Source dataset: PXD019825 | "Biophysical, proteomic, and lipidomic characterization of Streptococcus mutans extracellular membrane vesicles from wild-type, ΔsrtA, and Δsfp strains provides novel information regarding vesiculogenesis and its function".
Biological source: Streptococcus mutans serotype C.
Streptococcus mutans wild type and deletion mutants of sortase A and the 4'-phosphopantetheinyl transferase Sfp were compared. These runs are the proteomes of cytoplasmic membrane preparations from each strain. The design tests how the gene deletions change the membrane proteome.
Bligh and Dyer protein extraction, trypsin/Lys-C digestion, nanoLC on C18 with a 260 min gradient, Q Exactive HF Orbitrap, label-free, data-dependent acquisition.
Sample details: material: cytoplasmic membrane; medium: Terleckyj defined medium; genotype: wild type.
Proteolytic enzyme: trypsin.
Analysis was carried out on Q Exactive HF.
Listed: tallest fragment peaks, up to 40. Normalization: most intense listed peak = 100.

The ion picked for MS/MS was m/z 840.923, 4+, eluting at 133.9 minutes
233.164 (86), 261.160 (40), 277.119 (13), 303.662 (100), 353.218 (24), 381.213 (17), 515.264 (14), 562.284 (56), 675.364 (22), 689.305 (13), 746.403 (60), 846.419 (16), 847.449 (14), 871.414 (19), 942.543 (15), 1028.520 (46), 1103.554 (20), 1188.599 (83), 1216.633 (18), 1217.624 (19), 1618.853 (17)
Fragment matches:
562.284 y5
675.364 y6 +I
746.403 y7 +A
1103.554 y10 +EDL
1216.633 y11 +L
261.160 b2 +LF
233.164 a2
277.119 int(FE)
Leading candidate: LFEDFYVDFDRQKAEQLLEDLAIAQSEK (0.60); else something unlisted (0.40)
Precursor neutral mass: 3359.663 Da